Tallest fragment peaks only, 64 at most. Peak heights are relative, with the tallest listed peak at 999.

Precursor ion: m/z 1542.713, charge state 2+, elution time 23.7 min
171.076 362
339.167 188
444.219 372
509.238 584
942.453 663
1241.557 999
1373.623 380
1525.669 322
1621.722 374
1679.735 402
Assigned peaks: 942.45 = y10, 1241.56 = y13 +P[Oxidation]GE, 1621.72 = y17, 171.08 = internal P[Oxidation]G, 339.17 = internal PPGS, 509.24 = internal P[Oxidation]GPPGS
Matches:
1. GIP[Oxidation]GPPGSP[Oxidation]GPQGFQGPPGEP[Oxidation]GEPGSSGPMGPR, probability 15%
2. GIP[Oxidation]GPP[Oxidation]GSPGPQGFQGPPGEP[Oxidation]GEPGSSGPMGPR, probability 15%
3. something unlisted, probability 70%
Measured neutral mass: 3083.411 Da

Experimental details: Digestion: trypsin. Instrument = Q Exactive.